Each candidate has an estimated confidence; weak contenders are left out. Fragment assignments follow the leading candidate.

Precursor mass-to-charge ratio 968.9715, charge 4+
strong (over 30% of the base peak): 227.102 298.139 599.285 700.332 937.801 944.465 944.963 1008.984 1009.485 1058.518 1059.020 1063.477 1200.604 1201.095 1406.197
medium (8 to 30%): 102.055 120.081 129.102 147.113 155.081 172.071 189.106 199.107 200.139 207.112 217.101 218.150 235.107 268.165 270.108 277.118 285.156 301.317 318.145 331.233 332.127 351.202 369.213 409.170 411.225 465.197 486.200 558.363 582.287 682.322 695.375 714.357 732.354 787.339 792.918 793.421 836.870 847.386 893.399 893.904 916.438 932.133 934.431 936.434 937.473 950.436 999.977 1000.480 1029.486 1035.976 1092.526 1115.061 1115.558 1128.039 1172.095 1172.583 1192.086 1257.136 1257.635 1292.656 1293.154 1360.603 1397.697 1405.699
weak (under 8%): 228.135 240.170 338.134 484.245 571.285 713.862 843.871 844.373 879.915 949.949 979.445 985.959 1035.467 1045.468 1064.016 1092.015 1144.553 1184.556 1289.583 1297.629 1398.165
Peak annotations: 147.113 (y1), 218.150 (y2), 331.233 (y3), 558.363 (y5), 792.918 (y12++), 944.465 (y15++), 1008.984 (y16++), 1058.518 (y17++), 1115.061 (y18++), 1200.604 (y20++), 1257.136 (y21++), 1292.656 (y22++), 1405.699 (y24++), 937.473 (y24+++), 217.101 (b2), 332.127 (b3), 486.200 (b5), 599.285 (b6), 700.332 (b7), 934.431 (b9), 1063.477 (b10), 1360.603 (b13), 129.102 (y1-H2O), 200.139 (y2-H2O), 999.977 (y16-H2O++), 1000.480 (y16-NH3++), 1192.086 (y20-NH3++), 682.322 (b7-H2O), 1045.468 (b10-H2O), 189.106 (a2), 268.165 (internal PGL), 270.108 (internal DPG), 285.156 (internal LGN), 298.139 (internal PEA), 369.213 (internal PGLT), 411.225 (internal PEAL), 465.197 (internal TSFE), 582.287 (internal PEALGN), 102.055 (imm E), 120.081 (imm F), 793.421 (y12++ isotope), 937.801 (y24+++ isotope), 944.963 (y15++ isotope), 1009.485 (y16++ isotope), 1059.020 (y17++ isotope), 1115.558 (y18++ isotope), 1201.095 (y20++ isotope), 1257.635 (y21++ isotope), 1293.154 (y22++ isotope), 1406.197 (y24++ isotope)
Plausible peptides:
* ICDPGLTSFEPEALGNLVEGMDFHRFYFENLLAK [99%]
PTMs: none | Formula: C177H262N42O52S2 | Precursor error: -0.5 ppm | Backbone bonds with an ion: 19 of 33 | Protein: Calcium/calmodulin-dependent protein kinase type II subunit beta (Camk2b, P28652) | Position in protein: 436-469 | Neutral mass: 3871.857 Da

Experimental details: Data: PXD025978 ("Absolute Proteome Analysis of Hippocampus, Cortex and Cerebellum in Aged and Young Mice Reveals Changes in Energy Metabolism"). organism=Mus musculus. Protein digestion was performed with trypsin. Acquisition details: instrument Q Exactive HF, fragmentation HCD.